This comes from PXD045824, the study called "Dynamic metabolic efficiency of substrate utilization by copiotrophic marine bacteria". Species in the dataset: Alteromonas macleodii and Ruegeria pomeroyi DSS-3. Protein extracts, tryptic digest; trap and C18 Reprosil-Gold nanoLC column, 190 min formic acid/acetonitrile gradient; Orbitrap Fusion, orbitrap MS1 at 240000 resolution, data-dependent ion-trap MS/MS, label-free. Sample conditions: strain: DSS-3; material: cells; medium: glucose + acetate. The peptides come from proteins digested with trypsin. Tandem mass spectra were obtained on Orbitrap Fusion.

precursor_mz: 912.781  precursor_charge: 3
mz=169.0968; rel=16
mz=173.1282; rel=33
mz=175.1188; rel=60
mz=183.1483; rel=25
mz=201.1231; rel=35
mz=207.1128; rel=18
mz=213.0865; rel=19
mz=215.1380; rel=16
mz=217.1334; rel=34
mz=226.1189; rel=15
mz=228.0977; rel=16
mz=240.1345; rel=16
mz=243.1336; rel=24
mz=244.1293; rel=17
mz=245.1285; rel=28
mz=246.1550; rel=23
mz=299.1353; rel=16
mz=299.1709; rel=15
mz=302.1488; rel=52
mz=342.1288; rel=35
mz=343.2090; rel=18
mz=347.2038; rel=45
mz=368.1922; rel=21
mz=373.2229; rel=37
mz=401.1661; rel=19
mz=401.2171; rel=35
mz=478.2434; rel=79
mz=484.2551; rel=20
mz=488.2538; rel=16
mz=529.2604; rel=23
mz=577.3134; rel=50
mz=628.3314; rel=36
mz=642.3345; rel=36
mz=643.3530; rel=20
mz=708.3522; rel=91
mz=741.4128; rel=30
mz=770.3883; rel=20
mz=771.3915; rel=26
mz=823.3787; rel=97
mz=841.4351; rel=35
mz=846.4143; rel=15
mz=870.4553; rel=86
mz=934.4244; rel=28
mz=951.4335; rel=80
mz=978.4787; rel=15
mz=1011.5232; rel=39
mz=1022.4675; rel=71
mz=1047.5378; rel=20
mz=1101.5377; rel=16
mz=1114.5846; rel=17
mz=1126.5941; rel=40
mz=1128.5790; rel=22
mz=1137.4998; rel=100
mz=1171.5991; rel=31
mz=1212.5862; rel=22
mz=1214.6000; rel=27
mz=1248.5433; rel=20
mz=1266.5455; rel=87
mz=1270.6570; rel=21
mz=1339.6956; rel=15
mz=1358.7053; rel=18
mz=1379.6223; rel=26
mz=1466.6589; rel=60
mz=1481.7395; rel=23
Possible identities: {"VKDDGILEPFGVSLEDAQDMVMTAR": "confident"}
Mods: none
Elemental formula: C117H190N30O41S2
Calculated mass: 2735.3146 Da
Share of listed intensity explained: 66%
Bond coverage: 19 of 24
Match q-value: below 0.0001
Species: Ruegeria pomeroyi
Observed mass: 2735.321 Da
Explained peaks: 175.1188: y1 | 246.1550: y2 | 347.2038: y3 | 478.2434: y4 | 577.3134: y5 | 708.3522: y6 | 823.3787: y7 | 951.4335: y8 | 1022.4675: y9 | 1137.4998: y10 | 1266.5455: y11 | 1379.6223: y12 | 1466.6589: y13 | 628.3314: b6 | 741.4128: b7 | 870.4553: b8 | 484.2551: b9²⁺ | 1114.5846: b10 | 1171.5991: b11 | 1270.6570: b12 | 1248.5433: y11-H2O | 1339.6956: b13-H2O | 173.1282: int SL-CO | 201.1231: int SL | 215.1380: int LE-CO | 217.1334: int PF-CO | 243.1336: int LE | 244.1293: int KD | 245.1285: int PF | 302.1488: int PFG | 401.1661: int DDGI | 401.2171: int PFGV